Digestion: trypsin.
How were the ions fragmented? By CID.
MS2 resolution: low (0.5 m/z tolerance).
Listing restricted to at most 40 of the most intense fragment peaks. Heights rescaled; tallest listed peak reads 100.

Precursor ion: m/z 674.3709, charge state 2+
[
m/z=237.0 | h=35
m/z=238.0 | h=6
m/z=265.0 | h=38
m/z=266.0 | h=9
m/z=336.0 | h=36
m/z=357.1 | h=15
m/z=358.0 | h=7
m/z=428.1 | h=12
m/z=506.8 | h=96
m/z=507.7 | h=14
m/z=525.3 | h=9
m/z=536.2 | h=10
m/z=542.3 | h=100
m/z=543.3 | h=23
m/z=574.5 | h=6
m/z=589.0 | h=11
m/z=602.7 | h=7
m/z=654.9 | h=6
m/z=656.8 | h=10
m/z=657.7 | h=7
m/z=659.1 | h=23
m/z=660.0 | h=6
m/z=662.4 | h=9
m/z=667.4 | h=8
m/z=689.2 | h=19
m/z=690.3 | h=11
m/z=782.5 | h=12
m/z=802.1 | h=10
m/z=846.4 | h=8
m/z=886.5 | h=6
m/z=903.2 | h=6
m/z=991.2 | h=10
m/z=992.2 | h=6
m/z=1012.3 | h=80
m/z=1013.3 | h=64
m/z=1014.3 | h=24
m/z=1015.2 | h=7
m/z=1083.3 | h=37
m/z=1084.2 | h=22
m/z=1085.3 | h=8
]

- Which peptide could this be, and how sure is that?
  TYAPLLC[Carbamidomethyl]TAPIK
Reliability: 0.99
Runners-up: none in contention

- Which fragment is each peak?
  542.3 -> y10^2+ | 506.8 -> y9^2+ | 1012.3 -> y9 | 1013.3 -> y9 13C | 265.0 -> b2 | 1083.3 -> y10 | 336.0 -> b3 | 237.0 -> a2 | 659.1 -> b6 | 1084.2 -> y10 13C | 689.2 -> y6 | 357.1 -> y3 | 428.1 -> y4 | 690.3 -> y6 13C | 991.2 -> b9 | 802.1 -> y7 | 660.0 -> b6 13C | 992.2 -> b9 13C | 903.2 -> b8-NH3

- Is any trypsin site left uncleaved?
  No, none.

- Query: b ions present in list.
  b2, b3, b6 and b9.